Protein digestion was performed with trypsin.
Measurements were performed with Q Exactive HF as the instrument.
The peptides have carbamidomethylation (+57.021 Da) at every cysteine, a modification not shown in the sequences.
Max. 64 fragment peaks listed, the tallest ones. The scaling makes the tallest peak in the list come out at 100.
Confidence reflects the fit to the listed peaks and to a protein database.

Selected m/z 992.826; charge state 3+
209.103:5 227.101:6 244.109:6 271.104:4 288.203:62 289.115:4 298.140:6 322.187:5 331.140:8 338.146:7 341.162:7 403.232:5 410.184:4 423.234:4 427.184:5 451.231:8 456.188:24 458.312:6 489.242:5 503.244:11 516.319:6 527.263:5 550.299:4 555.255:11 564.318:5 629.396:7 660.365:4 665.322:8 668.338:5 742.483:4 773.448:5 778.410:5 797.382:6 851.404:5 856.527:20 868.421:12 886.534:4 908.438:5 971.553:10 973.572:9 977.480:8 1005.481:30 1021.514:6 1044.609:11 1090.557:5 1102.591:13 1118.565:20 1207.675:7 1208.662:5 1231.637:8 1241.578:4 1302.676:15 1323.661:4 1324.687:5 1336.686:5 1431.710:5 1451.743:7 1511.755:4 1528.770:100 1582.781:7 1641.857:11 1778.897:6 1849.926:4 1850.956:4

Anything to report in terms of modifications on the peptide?
No, nothing to report.

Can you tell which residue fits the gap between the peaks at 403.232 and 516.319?
Peak-to-peak difference 113.087; matches leucine or isoleucine (L/I), residue mass 113.084.

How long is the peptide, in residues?
The peptide has 26 residues.

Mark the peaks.
288.203,y2+
403.232,y3+
516.319,y4+
629.396,y5+
742.483,y6+
856.527,y7+
971.553,y8+
1102.591,y9+
1231.637,y10+
1302.676,y11+
1431.710,y12+
1528.770,y13+
1641.857,y14+
1778.897,y15+
1849.926,y16+
1323.661,y23++
331.140,b3+
1511.755,y13-NH3+
410.184,b4-H2O+
209.103,internal-AH
227.101,internal-PE
244.109,internal-GW
298.140,internal-PEA
322.187,internal-AHI
338.146,internal-EAH
341.162,internal-GWP
427.184,internal-PEAE
451.231,internal-IEAH
456.188,internal-PGWD
555.255,internal-PGWDV
668.338,internal-PGWDVI

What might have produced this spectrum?
#1 SGWPGWDVIEAHIPEAEMDNLIIDLR (prob. 0.99)

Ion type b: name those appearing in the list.
b3.

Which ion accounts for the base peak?
At m/z 1528.770: y13+, corresponding to the last 13 residues (PEAEMDNLIIDLR), charge 1+.

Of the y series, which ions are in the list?
y2, y3, y4, y5, y6, y7, y8, y9, y10, y11, y12, y13, y14, y15, y16 and y23.